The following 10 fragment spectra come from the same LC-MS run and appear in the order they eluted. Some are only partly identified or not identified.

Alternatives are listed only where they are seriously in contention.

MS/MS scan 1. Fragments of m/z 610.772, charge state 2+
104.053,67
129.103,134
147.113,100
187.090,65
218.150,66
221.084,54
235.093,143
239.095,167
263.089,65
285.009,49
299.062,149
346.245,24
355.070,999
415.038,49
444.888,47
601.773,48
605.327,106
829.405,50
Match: MMESHGSDKAK - confident, 99%
Modifications: none
Matched intensity: 32%
Peak assignments: 104.053 imm(M); 129.103 y1-H2O; 147.113 y1; 218.150 y2; 235.093 a2; 263.089 b2; 346.245 y3; 601.773 prec-H2O++; 605.327 y6

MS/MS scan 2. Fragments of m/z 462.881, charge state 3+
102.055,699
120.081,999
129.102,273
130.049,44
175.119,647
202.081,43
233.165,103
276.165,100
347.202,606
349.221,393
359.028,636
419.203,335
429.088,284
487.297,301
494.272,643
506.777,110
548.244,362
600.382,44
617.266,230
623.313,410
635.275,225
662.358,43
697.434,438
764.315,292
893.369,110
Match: RFDESEEFATR - confident, 99%
Modifications: none
Matched intensity: 68%
Peak assignments: 102.055 imm(E); 120.081 imm(F); 175.119 y1; 276.165 y2; 347.202 y3; 419.203 b3; 494.272 y4; 548.244 b4; 617.266 b5-H2O; 623.313 y5; 635.275 b5; 764.315 b6; 893.369 b7

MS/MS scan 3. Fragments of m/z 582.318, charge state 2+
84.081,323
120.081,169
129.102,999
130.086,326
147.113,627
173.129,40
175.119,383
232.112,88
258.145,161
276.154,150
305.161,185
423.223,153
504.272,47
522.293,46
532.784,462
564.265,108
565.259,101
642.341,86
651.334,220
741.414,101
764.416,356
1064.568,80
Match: VGDKIEVFEK - confident, 99%
Modifications: none
Matched intensity: 83%
Peak assignments: 84.081 imm(K-NH3); 120.081 imm(F); 129.102 a2; 130.086 y1-NH3; 147.113 y1; 258.145 y2-H2O; 276.154 y2; 423.223 y3; 504.272 y8++; 522.293 y4; 532.784 y9++; 642.341 b6; 651.334 y5; 741.414 b7; 764.416 y6; 1064.568 y9

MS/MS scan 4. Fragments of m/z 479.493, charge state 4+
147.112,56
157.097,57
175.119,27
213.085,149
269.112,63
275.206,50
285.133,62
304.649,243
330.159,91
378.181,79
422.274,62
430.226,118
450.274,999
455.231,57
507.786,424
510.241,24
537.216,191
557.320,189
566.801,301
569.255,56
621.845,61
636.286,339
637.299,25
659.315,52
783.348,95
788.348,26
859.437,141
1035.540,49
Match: FHHDVFPDQQELFKK - confident, 99%
Modifications: none
Matched intensity: 31%
Peak assignments: 147.112 y1; 269.112 b4++; 275.206 y2; 285.133 b2; 422.274 y3; 537.216 b4; 566.801 y9++; 636.286 b5; 783.348 b6; 1035.540 y8

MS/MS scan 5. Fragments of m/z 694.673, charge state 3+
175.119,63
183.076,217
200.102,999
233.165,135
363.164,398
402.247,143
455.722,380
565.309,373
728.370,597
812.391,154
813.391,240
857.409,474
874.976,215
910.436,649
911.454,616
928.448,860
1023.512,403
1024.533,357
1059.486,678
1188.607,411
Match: ADEGRVPNALMAEYYVQR - fairly confident, 90%
Modifications: none
Matched intensity: 55%
Peak assignments: 175.119 y1; 402.247 y3; 455.722 b9++; 565.309 y4; 728.370 y5; 857.409 y6; 910.436 b9; 928.448 y7; 1023.512 b10; 1059.486 y8

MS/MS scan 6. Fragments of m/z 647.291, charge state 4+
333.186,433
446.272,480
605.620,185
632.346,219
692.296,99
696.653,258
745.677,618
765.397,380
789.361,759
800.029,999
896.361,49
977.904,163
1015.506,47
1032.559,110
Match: GMYFTGDGARRDEDGYYWITGR - fairly confident, 90%
Modifications: none
Matched intensity: 72%
Peak assignments: 333.186 y3; 446.272 y4; 605.620 y15+++; 632.346 y5; 696.653 y18+++; 745.677 y19+++; 800.029 y20+++; 896.361 b16++; 977.904 b17++; 1015.506 y8

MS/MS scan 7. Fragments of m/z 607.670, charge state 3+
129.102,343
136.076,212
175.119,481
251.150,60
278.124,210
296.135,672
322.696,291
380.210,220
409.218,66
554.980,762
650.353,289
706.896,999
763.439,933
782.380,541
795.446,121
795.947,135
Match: SAHLLQALLDDAELRR - fairly confident, 90%
Modifications: none
Matched intensity: 74%
Peak assignments: 175.119 y1; 251.150 int HL; 278.124 b3-H2O; 296.135 b3; 322.696 y5++; 380.210 y6++; 409.218 b4; 554.980 y14+++; 706.896 y12++; 763.439 y13++

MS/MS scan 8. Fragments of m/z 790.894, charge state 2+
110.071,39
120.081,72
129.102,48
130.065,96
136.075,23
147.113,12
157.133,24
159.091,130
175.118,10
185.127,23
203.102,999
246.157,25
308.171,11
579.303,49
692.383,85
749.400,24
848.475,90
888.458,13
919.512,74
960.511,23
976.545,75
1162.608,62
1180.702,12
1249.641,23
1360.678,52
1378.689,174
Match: ALAWHLGVAGWSEPS - confident, 99%
Modifications: none
Matched intensity: 85%
Peak assignments: 110.071 imm(H); 157.133 a2; 159.091 imm(W); 185.127 b2; 203.102 y2; 308.171 int HLG; 579.303 b5; 692.383 b6; 749.400 b7; 848.475 b8; 919.512 b9; 976.545 b10; 1162.608 b11; 1249.641 b12; 1360.678 b13-H2O; 1378.689 b13

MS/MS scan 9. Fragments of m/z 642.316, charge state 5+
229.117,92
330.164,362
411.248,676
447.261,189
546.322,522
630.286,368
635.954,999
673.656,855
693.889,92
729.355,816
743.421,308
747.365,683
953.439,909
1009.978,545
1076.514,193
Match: EGDKFAVLTDILGDEDHLGDMDFKVAGTAK - tentative, 60%
Peak assignments: 229.117 int DI; 330.164 int LTD; 411.248 y8++; 447.261 y5; 546.322 y6; 630.286 b6-H2O; 635.954 y18+++; 673.656 y19+++; 729.355 b7-H2O; 747.365 b7; 953.439 y18++; 1009.978 y19++; 1076.514 b10

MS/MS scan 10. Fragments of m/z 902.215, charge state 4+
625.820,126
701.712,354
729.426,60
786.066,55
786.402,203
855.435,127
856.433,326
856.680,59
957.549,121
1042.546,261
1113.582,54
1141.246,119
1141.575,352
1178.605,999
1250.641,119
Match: AIATEEKLADAHPAEDLLSLEGMDKDLAAELAVR - tentative, 60%
Peak assignments: 625.820 b12++; 729.426 y7; 786.066 y22+++; 855.435 y24+++; 957.549 y9; 1042.546 b10; 1113.582 b11; 1141.246 y32+++; 1141.575 y32+++ isotope; 1178.605 y22++; 1250.641 b12

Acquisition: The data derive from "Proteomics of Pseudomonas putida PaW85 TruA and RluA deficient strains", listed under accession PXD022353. The specimen is from Pseudomonas putida KT2440. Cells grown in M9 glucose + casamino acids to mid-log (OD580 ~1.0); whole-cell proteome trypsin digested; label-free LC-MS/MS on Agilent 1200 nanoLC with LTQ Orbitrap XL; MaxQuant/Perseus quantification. Sample conditions: strain: PaW85 (KT2440 isogenic); material: whole cells; genotype: rluA deletion; medium: M9 glucose + casamino acids; time: mid-log phase. For digestion, trypsin was used. MS used: LTQ Orbitrap XL.